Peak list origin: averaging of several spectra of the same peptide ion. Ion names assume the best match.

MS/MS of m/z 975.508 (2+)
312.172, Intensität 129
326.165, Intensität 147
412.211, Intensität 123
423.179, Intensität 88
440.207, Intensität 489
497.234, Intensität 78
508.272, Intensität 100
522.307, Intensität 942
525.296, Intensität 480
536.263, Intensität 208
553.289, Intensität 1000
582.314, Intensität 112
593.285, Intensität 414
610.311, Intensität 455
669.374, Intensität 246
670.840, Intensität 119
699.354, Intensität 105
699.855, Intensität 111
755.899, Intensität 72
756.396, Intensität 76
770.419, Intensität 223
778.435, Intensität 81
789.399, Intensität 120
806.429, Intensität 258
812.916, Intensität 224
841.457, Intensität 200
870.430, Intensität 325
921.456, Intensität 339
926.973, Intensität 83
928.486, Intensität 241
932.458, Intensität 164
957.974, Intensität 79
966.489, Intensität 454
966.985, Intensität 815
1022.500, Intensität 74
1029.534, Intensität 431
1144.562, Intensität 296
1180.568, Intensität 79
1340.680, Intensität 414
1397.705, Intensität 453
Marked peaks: y2 +HR = 312.172 | y4 +PI = 522.307 | y5 +F = 669.374 | y6 +T = 770.419 | y7 +A = 841.457 | y8 +S = 928.486 | y9 +T = 1029.534 | y10 +D = 1144.562 | y12 +PV = 1340.680 | y12²⁺ = 670.840 | y13 +G = 1397.705 | y13²⁺ = 699.354 | y14²⁺ +L = 755.899 | y15²⁺ +N = 812.916 | y16²⁺ +D = 870.430 | y17²⁺ +I = 926.973 | b3 +PID = 326.165 | b4 +N = 440.207 | b5 +L = 553.289 | b6 +G = 610.311 | b8 +PV = 806.429 | b9 +D = 921.456 | b10 +T = 1022.500 | b12 +SA = 1180.568 | b4-NH3 = 423.179 | b5-NH3 = 536.263 | b6-NH3 = 593.285 | b8-NH3 = 789.399 | a4 = 412.211 | a5 = 525.296 | a6 = 582.314 | a8 = 778.435 | parent-H2O²⁺ = 966.489 | parent-NH3²⁺ = 966.985 | y13²⁺ 13C = 699.855 | y14²⁺ 13C = 756.396
Shortlist: {"PIDNLGPVDTSATFPIHR": 0.99}
Chemical formula: C87H136N24O27; Calculated mass: 1949.0007 Da; Matched intensity: 96%; Bond coverage: 14 of 17; Protein: ATP synthase subunit beta, chloroplastic (atpB, P00827)

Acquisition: The sample was prepared from Zea mays. Fragmentation technique: CID.